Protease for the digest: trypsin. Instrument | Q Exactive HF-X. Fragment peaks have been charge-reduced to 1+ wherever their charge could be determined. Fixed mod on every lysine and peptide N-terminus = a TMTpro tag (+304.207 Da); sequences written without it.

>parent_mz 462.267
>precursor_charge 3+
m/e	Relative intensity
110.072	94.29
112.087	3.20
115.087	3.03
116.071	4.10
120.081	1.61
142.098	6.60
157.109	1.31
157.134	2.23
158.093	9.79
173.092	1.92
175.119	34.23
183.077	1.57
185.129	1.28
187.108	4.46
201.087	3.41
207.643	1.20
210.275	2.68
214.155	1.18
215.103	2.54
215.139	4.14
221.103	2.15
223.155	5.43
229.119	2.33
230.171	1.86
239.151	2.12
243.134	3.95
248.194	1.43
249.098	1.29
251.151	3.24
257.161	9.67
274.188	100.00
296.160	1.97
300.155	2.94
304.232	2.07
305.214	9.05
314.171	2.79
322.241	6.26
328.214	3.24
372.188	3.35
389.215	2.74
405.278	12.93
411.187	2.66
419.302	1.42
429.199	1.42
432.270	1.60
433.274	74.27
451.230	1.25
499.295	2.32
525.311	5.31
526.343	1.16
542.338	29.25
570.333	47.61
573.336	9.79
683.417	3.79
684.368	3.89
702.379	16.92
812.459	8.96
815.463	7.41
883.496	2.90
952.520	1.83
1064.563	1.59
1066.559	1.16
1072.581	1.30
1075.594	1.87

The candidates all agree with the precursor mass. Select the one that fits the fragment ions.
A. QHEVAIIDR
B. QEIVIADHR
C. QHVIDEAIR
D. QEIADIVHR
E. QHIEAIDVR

Answer E: QHIEAIDVR. Ion matches (b and y): 5 for A, 3 for B, 5 for C, 3 for D and 12 for E.

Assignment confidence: near certain, 99%
Annotated peaks: 110.072 Imm-H, 112.087 Imm-R-NH3, 157.109 y1-H2O+, 157.134 AI-CO internal, 158.093 y1-NH3+, 173.092 EA-CO internal, 175.119 y1+, 183.077 EA-H2O internal, 185.129 AI internal, 187.108 DV-CO internal, 201.087 EA internal, 215.103 DV internal, 215.139 IE-CO internal, 223.155 HI-CO internal, 229.119 ID internal, 243.134 IE internal, 251.151 HI internal, 257.161 y2-NH3+, 274.188 y2+, 296.160 IEA-H2O internal, 300.155 AID internal, 305.214 intact tag, 314.171 IEA internal, 372.188 y3-NH3+, 389.215 y3+, 405.278 a1+, 429.199 EAID internal, 433.274 b1+, 451.230 HIEA internal, 542.338 a2+, 570.333 b2+, 573.336 y5+, 683.417 b3+, 684.368 y6-H2O+, 702.379 y6+, 812.459 b4+, 815.463 y7+, 883.496 b5+, 952.520 y8+